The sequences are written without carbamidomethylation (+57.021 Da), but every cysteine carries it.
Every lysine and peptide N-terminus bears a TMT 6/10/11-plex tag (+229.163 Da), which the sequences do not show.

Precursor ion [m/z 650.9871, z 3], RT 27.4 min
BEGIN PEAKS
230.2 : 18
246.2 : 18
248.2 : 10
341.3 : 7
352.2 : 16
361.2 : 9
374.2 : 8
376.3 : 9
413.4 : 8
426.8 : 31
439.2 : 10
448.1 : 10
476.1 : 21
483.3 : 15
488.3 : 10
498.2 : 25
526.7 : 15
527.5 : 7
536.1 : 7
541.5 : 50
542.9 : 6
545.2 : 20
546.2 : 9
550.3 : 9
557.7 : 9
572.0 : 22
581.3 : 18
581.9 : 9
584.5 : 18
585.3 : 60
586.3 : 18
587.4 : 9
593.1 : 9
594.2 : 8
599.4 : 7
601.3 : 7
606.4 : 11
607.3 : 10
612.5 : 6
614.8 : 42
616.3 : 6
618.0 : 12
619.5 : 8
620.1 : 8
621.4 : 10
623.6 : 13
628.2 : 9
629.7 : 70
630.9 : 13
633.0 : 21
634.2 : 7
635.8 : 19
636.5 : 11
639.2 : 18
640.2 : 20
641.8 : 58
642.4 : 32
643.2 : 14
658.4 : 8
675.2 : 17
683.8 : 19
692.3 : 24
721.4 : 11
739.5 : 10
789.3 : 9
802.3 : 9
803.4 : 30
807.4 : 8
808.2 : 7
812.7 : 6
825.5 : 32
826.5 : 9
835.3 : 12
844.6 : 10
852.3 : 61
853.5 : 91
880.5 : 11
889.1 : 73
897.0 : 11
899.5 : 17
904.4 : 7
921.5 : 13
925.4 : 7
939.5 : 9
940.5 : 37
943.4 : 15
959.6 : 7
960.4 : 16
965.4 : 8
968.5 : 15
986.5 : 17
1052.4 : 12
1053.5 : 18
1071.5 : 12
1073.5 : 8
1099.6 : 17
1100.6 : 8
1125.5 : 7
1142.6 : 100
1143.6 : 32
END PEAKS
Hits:
* IEIPGCSLCM(ox)GNQAR (prob. 0.99)
Theoretical neutral mass: 1949.9324 Da
Error: +3.6 ppm
Cleavages seen: 11 of 14
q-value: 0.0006
Protein: Aconitate hydratase B (acnB, P36683)
Organism: Escherichia coli
Measured neutral mass: 1949.939 Da
Peak labels:
246.2 y2
374.2 y3
426.8 y7²⁺
483.3 y8²⁺
488.3 y4
526.7 y9²⁺
541.5 b8-H2O²⁺
545.2 y5
546.2 y5 M+1
550.3 b8²⁺
585.3 b3
586.3 b3 M+1
683.8 y12²⁺
692.3 y6
721.4 b5-H2O
739.5 b5
789.3 b12²⁺
852.3 y7
853.5 b13²⁺
889.1 b14²⁺
899.5 b6
965.4 y8
986.5 b7
1052.4 y9
1099.6 b8
1100.6 b8 M+1

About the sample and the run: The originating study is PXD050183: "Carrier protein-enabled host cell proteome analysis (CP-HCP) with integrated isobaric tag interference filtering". Species: Escherichia coli. The proteins were cleaved with trypsin. Spectra from Orbitrap Fusion, fragmentation method CID. Fragment masses are of low resolution, good to about 0.5 m/z.